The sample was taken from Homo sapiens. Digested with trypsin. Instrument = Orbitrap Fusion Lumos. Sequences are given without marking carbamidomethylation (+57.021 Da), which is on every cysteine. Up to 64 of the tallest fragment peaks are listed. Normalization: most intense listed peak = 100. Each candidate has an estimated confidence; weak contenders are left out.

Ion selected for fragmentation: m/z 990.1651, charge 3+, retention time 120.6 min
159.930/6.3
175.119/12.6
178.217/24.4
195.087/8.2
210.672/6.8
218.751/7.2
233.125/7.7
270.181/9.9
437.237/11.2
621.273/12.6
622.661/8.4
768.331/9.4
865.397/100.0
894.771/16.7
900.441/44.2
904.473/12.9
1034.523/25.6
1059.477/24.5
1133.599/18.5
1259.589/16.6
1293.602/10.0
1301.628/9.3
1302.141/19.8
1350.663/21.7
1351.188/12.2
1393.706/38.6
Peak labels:
y1 175.12
b3 270.18
internal-PPLE 437.24
y6 621.27
y8 865.40
y25 3+ 900.44
y10 1059.48
y12 1259.59
y24 2+ 1301.63
Assignment: VGLPPLEKFNNWGGSLSLGHPFGATGCR
Reliability: 90%
Monoisotopic mass: 2967.4814 Da
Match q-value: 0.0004
From protein: Trifunctional enzyme subunit beta, mitochondrial (HADHB, P55084)
Location: 409-436